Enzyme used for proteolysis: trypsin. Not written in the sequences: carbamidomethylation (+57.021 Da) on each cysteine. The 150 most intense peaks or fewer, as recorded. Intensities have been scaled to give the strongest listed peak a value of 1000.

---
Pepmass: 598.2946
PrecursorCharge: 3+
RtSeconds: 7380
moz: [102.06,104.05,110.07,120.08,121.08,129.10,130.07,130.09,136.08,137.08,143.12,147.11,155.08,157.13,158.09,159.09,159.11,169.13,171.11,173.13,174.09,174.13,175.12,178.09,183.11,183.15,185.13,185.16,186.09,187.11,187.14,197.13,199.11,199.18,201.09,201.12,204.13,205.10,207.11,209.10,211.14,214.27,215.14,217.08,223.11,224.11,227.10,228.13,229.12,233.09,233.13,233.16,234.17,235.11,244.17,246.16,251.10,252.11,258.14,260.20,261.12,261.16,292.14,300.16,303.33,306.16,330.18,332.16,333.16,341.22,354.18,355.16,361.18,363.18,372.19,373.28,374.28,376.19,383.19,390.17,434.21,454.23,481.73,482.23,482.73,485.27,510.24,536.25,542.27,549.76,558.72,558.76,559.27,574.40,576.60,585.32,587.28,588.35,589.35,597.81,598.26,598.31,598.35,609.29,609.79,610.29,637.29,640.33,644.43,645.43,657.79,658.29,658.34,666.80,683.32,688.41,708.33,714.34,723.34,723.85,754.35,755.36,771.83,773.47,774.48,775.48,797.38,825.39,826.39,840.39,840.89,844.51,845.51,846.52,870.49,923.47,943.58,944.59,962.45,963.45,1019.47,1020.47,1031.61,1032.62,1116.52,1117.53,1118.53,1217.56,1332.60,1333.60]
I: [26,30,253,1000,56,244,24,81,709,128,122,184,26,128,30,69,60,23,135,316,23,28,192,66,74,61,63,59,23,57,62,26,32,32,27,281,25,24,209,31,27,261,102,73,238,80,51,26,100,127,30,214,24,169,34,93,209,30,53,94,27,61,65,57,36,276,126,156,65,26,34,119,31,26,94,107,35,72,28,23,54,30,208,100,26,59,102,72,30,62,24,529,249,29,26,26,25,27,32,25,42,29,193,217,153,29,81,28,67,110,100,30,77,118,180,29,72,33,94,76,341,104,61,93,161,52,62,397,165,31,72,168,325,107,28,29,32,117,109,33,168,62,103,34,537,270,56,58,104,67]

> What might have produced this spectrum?
ISFIDTPGHAAFTEMR
Confidence in the match: 99%

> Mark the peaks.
[(120.08, "imm. F"), (1116.52, "y10"), (558.76, "y10 2+"), (825.39, "y7"), (754.35, "y6"), (173.13, "a2"), (201.12, "b2"), (306.16, "y2"), (1117.53, "y10 isotope"), (110.07, "imm. H"), (559.27, "y10 2+ isotope"), (609.29, "y11 2+"), (233.16, "int FI-CO"), (207.11, "int SF-CO"), (481.73, "y8 2+"), (175.12, "y1"), (683.32, "y5"), (235.11, "int SF"), (1019.47, "y9"), (826.39, "y7 isotope"), (609.79, "y11 2+ isotope"), (171.11, "int TP-CO"), (330.18, "b3-H2O"), (666.80, "y12 2+"), (962.45, "y8"), (755.36, "y6 isotope"), (1332.60, "y12"), (510.24, "y9 2+"), (229.12, "int ID"), (657.79, "y12-H2O 2+"), (482.23, "y8 2+ isotope"), (723.34, "y13 2+"), (723.85, "y13 2+ isotope"), (183.11, "b2-H2O"), (217.08, "int DT"), (536.25, "y4"), (376.19, "int FID"), (1333.60, "y12 isotope"), (292.14, "int PGH"), (549.76, "y10-H2O 2+"), (1020.47, "y9 isotope"), (261.16, "int FI"), (1217.56, "y11"), (1118.53, "y10 2nd isotope"), (121.08, "imm. F isotope"), (434.21, "int PGHAA"), (714.34, "y13-H2O 2+"), (963.45, "y8 isotope"), (199.11, "int TP"), (209.10, "int HA"), (840.39, "y15 2+"), (158.09, "y1-NH3"), (104.05, "imm. M"), (658.29, "y12-NH3 2+"), (610.29, "y11 2+ 2nd isotope"), (174.13, "a2 isotope"), (363.18, "int PGHA"), (102.06, "imm. E"), (482.73, "y8 2+ 2nd isotope"), (155.08, "int PG"), (234.17, "int FI-CO isotope")]

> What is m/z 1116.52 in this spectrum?
m/z 1116.52: y10, the last 10 residues (PGHAAFTEMR), charge 1+.

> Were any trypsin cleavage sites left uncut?
It has none.

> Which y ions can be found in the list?
y1, y2, y4, y5, y6, y7, y8, y9, y10, y11, y12, y13 and y15.